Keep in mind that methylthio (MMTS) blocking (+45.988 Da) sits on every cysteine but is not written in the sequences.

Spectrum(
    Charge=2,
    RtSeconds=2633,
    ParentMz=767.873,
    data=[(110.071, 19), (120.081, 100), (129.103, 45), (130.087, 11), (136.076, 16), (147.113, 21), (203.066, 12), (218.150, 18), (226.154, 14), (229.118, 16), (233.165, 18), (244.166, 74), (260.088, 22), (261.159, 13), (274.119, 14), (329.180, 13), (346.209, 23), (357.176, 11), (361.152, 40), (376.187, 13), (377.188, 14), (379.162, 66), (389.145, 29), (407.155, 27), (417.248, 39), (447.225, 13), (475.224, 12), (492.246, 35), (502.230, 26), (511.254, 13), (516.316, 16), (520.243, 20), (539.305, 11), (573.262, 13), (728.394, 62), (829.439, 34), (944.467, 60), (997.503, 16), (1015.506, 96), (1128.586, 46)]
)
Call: SDGFLADTPDVAQAK
Confidence in the match: 99%
Modified residues: none
Theoretical neutral mass: 1533.7311 Da
Matched intensity: 78%
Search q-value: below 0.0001
Protein: Cuticle protein 12.5-like (LOC103520723, A0A3Q0JK44)
Residues: 19-33
Protein's organism: Diaphorina citri
Measured neutral mass: 1533.731 Da
Order taken from the database: S1-D2, P9-D10
Ions assigned: {"y1 +K": 147.113, "y2 +A": 218.150, "y3 +Q": 346.209, "y4 +A": 417.248, "y5 +V": 516.316, "y7 +PD": 728.394, "y8 +T": 829.439, "y9 +D": 944.467, "y10 +A": 1015.506, "y11 +L": 1128.586, "b2 +SD": 203.066, "b3 +G": 260.088, "b4 +F": 407.155, "b5 +L": 520.243, "y1-H2O": 129.103, "y1-NH3": 130.087, "y3-NH3": 329.180, "y10-H2O": 997.503, "b4-H2O": 389.145, "b5-H2O": 502.230, "b6-H2O": 573.262, "a4": 379.162, "a5": 492.246, "int. FL-CO": 233.165, "int. FL": 261.159, "int. FLAD": 447.225, "int. PDVAQ": 511.254, "imm. F": 120.081}

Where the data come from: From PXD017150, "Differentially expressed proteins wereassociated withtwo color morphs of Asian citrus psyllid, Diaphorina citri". Species: Diaphorina citri. Proteolysis was carried out with trypsin. Instrument: Q Exactive.